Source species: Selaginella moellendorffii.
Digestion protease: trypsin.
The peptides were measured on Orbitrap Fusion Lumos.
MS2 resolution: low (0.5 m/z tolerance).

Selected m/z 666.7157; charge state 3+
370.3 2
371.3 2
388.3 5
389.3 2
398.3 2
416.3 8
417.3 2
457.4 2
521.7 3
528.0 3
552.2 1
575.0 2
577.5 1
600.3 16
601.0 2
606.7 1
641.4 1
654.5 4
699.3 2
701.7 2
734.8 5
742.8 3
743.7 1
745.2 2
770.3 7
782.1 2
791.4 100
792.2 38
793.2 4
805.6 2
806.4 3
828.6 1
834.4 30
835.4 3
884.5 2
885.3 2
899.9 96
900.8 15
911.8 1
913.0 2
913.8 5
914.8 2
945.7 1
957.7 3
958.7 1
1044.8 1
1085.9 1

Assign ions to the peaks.
  457.4 y9^2+
  521.7 y10^2+
  805.6 y16^2+
  834.4 y17^2+
  899.9 y18^2+
  600.3 y18^3+
  957.7 b10
  958.7 b10 iso1

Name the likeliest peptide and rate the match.
SIMGAAAEIIKPVTLELGGK - confident

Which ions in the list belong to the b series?
b10.

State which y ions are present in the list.
y9, y10, y16, y17 and y18.

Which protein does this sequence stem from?
Aldehyde dehydrogenase domain-containing protein (SELMODRAFT_272160, D8T5B3), residues 245 to 264 (not unique: other genes encoding it, 1).